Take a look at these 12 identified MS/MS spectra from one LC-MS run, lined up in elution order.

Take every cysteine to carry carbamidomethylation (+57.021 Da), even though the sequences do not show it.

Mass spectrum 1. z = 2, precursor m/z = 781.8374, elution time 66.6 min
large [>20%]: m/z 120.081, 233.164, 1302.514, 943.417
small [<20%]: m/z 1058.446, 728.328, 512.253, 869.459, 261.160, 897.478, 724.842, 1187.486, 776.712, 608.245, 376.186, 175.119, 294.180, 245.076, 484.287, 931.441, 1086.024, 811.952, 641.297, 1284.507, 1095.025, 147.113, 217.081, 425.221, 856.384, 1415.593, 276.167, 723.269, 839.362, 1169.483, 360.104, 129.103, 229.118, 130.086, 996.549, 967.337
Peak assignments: {"147.113": "y1", "294.180": "y2", "425.221": "y3", "512.253": "y4", "641.297": "y5", "728.328": "y6", "856.384": "y7", "943.417": "y8", "1058.446": "y9", "1187.486": "y10", "1302.514": "y11", "1415.593": "y12", "261.160": "b2", "376.186": "b3", "129.103": "y1-H2O", "130.086": "y1-NH3", "839.362": "y7-NH3", "1169.483": "y10-H2O", "1284.507": "y11-H2O", "233.164": "a2", "217.081": "internal-SE", "229.118": "internal-LD", "245.076": "internal-DE", "360.104": "internal-DED", "120.081": "imm(F)"}
Likeliest peptide: FLDEDSQSESMFK [99%]
Matched intensity: 75%
Bond coverage: 12 of 12
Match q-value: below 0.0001
Source protein: Aminopeptidase (IGS65_002615, A0AAX1K4D9)
Residues: 597-609
Species: Streptococcus mutans

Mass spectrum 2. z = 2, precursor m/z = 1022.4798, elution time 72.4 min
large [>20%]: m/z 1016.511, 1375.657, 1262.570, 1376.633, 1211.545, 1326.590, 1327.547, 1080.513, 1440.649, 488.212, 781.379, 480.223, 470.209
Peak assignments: {"480.223": "y4", "781.379": "y7", "1080.513": "y11", "1211.545": "y12", "1326.590": "y13", "1016.511": "y11-CH4SO", "1262.570": "y13-CH4SO", "1375.657": "y14-CH4SO", "488.212": "b5-H2O"}
Likeliest peptide: EFGATVIDMGGGQTTVASM(ox)R [90%]
Matched intensity: 78%
Bond coverage: 5 of 19
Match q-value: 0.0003
Source protein: Cell division protein FtsA (ftsA, A0AAX1JZP4)
Residues: 201-220
Species: Streptococcus mutans

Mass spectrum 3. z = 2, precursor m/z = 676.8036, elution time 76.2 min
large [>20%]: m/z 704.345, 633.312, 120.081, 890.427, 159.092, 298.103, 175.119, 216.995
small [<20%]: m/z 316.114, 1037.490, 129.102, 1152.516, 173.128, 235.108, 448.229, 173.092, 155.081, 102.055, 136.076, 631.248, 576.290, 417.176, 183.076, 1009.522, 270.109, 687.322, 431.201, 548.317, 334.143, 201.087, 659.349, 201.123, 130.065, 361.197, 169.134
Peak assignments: {"175.119": "y1", "361.197": "y2", "448.229": "y3", "576.290": "y4", "633.312": "y5", "704.345": "y6", "890.427": "y7", "1037.490": "y8", "1152.516": "y9", "201.087": "b2", "316.114": "b3", "431.201": "y3-NH3", "687.322": "y6-NH3", "183.076": "b2-H2O", "298.103": "b3-H2O", "631.248": "b5-H2O", "102.055": "a1", "173.092": "a2", "120.081": "imm(F)", "159.092": "imm(W)"}
Likeliest peptide: EADFWAGQSWR [99%]
Matched intensity: 80%
Bond coverage: 9 of 10
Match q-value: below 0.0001

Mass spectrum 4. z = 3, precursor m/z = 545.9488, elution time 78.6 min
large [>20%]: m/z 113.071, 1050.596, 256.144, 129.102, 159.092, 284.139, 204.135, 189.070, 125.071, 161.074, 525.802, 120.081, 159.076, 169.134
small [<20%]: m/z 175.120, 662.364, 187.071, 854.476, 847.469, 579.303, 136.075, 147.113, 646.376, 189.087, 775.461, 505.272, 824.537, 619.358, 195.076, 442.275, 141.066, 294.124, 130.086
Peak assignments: {"147.113": "y1", "204.135": "y2", "646.376": "y6", "854.476": "y8", "1050.596": "y10", "525.802": "y10 2+", "189.070": "b2", "129.102": "y1-H2O", "130.086": "y1-NH3", "161.074": "a2", "619.358": "internal-PVAHTL", "159.092": "imm(W)"}
Likeliest peptide: GMNPWPVAHTLLDGK [90%]
Matched intensity: 44%
Bond coverage: 6 of 14
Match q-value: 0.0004
Source protein: Methionyl-tRNA formyltransferase (fmt, Q8DVK4)
Residues: 227-241
Species: Streptococcus mutans

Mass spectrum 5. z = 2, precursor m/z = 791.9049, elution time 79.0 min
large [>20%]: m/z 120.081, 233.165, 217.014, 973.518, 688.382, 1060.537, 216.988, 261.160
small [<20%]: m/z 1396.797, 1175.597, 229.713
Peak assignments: {"688.382": "y6", "973.518": "y9", "1060.537": "y10", "1175.597": "y11", "261.160": "b2", "233.165": "a2", "120.081": "imm(F)"}
Likeliest peptide: LFFDSPTSPTLTEK [90%]
Matched intensity: 73%
Bond coverage: 5 of 13
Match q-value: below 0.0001
Source protein: Rqc2 homolog RqcH (rqcH, A0AAX1K3R5)
Residues: 224-237
Species: Streptococcus mutans

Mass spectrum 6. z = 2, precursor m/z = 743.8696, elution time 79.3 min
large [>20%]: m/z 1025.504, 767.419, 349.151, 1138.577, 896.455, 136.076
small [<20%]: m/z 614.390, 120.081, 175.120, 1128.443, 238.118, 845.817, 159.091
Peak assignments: {"175.120": "y1", "767.419": "y7", "896.455": "y8", "1025.504": "y9", "1138.577": "y10", "349.151": "b3", "120.081": "imm(F)", "136.076": "imm(Y)"}
Likeliest peptide: YGQIEEGAFVAFR [90%]
Matched intensity: 85%
Bond coverage: 5 of 12
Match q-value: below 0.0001
Source protein: Cyclase family protein (IGS65_002435, A0AAX1K497)
Residues: 117-129
Species: Streptococcus mutans

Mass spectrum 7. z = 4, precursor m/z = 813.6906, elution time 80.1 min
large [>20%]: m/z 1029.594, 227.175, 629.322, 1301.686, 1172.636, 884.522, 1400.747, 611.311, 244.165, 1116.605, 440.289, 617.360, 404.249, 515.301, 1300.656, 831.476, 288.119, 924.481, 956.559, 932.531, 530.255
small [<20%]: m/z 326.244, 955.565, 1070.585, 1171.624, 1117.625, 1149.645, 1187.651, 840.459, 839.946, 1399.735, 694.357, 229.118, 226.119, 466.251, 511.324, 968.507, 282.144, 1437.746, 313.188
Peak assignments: {"404.249": "y4", "617.360": "y6", "932.531": "y9", "1029.594": "y10", "515.301": "y10 2+", "1116.605": "y11", "1187.651": "y12", "288.119": "b3", "530.255": "b5", "629.322": "b6", "968.507": "b9", "839.946": "b16 2+", "611.311": "b6-H2O", "924.481": "b18-NH3 2+", "229.118": "internal-DL"}
Likeliest peptide: EGTNKVPLEIKDLPSGVSAEASPTTINVTVGK [90%]
Matched intensity: 42%
Bond coverage: 11 of 31
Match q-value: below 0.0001
Source protein: YbbR-like domain-containing protein (IGS65_001510, A0AAX1K364)
Residues: 106-137
Species: Streptococcus mutans
Another precursor seems to contribute: ILVETDAPYLAPVPK (2+, m/z 813.46): b2 227.175, y2 244.165, b3 326.244, y5 511.324, y8 884.522, y10 1070.585, y11 1171.624, y13 1399.735

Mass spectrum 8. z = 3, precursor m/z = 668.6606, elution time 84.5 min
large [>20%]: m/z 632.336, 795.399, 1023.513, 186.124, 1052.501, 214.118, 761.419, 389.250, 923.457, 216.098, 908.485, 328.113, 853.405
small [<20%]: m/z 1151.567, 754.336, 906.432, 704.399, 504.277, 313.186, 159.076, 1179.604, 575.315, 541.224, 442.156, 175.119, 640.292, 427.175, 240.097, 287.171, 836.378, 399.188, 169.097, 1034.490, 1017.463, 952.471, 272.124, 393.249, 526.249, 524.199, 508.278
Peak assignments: {"175.119": "y1", "389.250": "y3", "504.277": "y4", "575.315": "y5", "632.336": "y6", "795.399": "y7", "923.457": "y8", "1052.501": "y9", "1151.567": "y10", "214.118": "b2", "313.186": "b3", "754.336": "b7", "853.405": "b8", "952.471": "b9", "906.432": "y8-NH3", "1034.490": "y9-H2O", "836.378": "b8-NH3", "186.124": "a2", "328.113": "internal-PDD", "442.156": "internal-NPDD", "526.249": "internal-PDDVV"}
Likeliest peptide: NVVNPDDVVEQYGADTLR [99%]
Matched intensity: 64%
Bond coverage: 12 of 17
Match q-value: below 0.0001
Source protein: Leucine--tRNA ligase (leuS, Q8DS85)
Residues: 617-634
Species: Streptococcus mutans

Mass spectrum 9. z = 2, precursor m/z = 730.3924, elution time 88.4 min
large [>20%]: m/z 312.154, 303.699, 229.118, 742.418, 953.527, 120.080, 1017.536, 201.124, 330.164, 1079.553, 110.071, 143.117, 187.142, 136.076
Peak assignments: {"1017.536": "y9", "229.118": "b2", "330.164": "b3", "953.527": "y9-CH4SO", "312.154": "b3-H2O", "201.124": "a2"}
Likeliest peptide: DLTIPEEM(ox)LLAAK [90%]
Matched intensity: 49%
Bond coverage: 3 of 12
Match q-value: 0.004
Source protein: HPr kinase/phosphorylase (hprK, Q9ZA56)
Residues: 91-103
Species: Streptococcus mutans

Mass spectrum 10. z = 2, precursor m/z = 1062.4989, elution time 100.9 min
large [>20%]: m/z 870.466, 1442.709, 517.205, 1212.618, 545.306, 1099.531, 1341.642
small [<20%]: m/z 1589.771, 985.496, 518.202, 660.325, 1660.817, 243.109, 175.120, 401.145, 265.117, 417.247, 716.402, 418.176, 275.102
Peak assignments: {"175.120": "y1", "417.247": "y3", "545.306": "y4", "660.325": "y5", "870.466": "y7", "985.496": "y8", "1099.531": "y9", "1212.618": "y10", "1341.642": "y11", "1442.709": "y12", "1589.771": "y13", "1660.817": "y14", "275.102": "b2-H2O", "517.205": "b5-H2O", "265.117": "a2", "243.109": "internal-GNA"}
Likeliest peptide: EYGNAFTELNDPIDQLER [99%]
Matched intensity: 93%
Bond coverage: 12 of 17
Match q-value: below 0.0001
Source protein: Lysine--tRNA ligase (lysS, Q8DUW8)
Residues: 416-433
Species: Streptococcus mutans

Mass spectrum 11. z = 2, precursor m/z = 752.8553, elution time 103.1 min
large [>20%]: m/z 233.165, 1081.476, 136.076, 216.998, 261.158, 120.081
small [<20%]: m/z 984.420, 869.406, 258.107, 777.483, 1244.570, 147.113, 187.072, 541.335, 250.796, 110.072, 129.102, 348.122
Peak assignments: {"147.113": "y1", "869.406": "y7", "984.420": "y8", "1081.476": "y9", "1244.570": "y10", "261.158": "b2", "129.102": "y1-H2O", "233.165": "a2", "120.081": "imm(F)", "136.076": "imm(Y)"}
Likeliest peptide: LFYPDLSDEMFK [90%]
Matched intensity: 75%
Bond coverage: 5 of 11
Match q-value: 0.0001
Source protein: Glutamate synthase large subunit (gltB, A0AAX1K0V6)
Residues: 210-221
Species: Streptococcus mutans

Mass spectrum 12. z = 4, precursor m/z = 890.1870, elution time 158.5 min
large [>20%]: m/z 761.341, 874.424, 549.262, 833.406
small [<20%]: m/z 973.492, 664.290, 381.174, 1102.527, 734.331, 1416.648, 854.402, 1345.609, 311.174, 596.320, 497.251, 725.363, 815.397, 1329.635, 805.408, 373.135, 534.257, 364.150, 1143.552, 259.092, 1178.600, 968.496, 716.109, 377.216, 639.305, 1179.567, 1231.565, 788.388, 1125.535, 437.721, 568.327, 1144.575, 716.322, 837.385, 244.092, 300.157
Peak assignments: {"549.262": "y5", "664.290": "y6", "761.341": "y7", "381.174": "y7 2+", "874.424": "y8", "437.721": "y8 2+", "973.492": "y9", "1102.527": "y10", "1231.565": "y11", "1345.609": "y12", "1416.648": "y13", "534.257": "b5", "734.331": "b7", "833.406": "b8", "1143.552": "b11", "1329.635": "b12", "716.322": "b7-H2O", "815.397": "b8-H2O", "805.408": "a8", "244.092": "internal-NE", "259.092": "internal-EE", "300.157": "internal-AEV", "364.150": "internal-AYE", "373.135": "internal-NEE", "497.251": "internal-PVNW", "596.320": "internal-PVNWV", "725.363": "internal-PVNWVE"}
Likeliest peptide: GLAYEAEVPVNWVEELGTAIANEEVLPDGTSER [90%]
Matched intensity: 89%
Bond coverage: 14 of 32
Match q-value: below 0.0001
Source protein: Leucine--tRNA ligase (leuS, Q8DS85)
Residues: 147-179
Species: Streptococcus mutans

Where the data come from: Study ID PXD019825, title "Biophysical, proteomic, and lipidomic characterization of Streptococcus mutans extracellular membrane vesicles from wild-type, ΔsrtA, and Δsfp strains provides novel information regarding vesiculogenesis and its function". This one is from Streptococcus mutans serotype C. The sample: material: cytoplasmic membrane; medium: Terleckyj defined medium; genotype: sfp deletion. The digesting enzyme was trypsin. The experiment used Q Exactive HF as its mass spectrometer.